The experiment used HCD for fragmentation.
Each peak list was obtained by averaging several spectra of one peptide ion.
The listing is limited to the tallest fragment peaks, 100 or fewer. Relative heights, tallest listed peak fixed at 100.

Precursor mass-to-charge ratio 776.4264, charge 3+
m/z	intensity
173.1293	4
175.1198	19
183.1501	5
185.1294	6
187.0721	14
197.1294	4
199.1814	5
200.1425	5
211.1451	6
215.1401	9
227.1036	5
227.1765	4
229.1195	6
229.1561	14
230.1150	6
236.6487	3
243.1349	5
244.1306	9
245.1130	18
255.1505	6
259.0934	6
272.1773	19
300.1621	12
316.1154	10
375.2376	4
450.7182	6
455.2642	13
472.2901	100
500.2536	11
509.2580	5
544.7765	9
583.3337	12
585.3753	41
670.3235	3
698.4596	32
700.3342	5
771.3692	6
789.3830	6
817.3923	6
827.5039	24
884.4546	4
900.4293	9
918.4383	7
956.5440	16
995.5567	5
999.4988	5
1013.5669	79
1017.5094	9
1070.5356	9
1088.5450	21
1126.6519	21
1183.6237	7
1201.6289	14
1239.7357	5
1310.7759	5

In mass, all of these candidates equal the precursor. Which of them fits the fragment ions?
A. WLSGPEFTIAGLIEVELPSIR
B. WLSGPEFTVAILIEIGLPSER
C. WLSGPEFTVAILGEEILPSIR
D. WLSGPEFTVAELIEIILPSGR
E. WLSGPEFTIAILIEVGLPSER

WLSGPEFTVAILGEEILPSIR (C). Tally of matched b and y ions: 9 for A, 12 for B, 18 for C, 9 for D and 5 for E.

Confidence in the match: 0.99
Matched peaks:
* 175.1198 = y1+ +R
* 375.2376 = y3+ +SI
* 472.2901 = y4+ +P
* 236.6487 = y4++
* 585.3753 = y5+ +L
* 698.4596 = y6+ +I
* 827.5039 = y7+ +E
* 956.5440 = y8+ +E
* 1013.5669 = y9+ +G
* 1126.6519 = y10+ +L
* 1239.7357 = y11+ +I
* 1310.7759 = y12+ +A
* 670.3235 = b6+
* 817.3923 = b7+ +F
* 918.4383 = b8+ +T
* 1017.5094 = b9+ +V
* 1088.5450 = b10+ +A
* 1201.6289 = b11+ +I
* 455.2642 = y4-NH3+
* 995.5567 = y9-H2O+
* 900.4293 = b8-H2O+
* 999.4988 = b9-H2O+
* 1070.5356 = b10-H2O+
* 1183.6237 = b11-H2O+
* 272.1773 = a2+
* 183.1501 = int LP-CO
* 185.1294 = int AI
* 187.0721 = int GE
* 199.1814 = int IL-CO
* 211.1451 = int LP
* 215.1401 = int EI-CO
* 227.1036 = int PE
* 227.1765 = int IL
* 243.1349 = int EI
* 259.0934 = int EE
* 300.1621 = int LGE
* 316.1154 = int GEE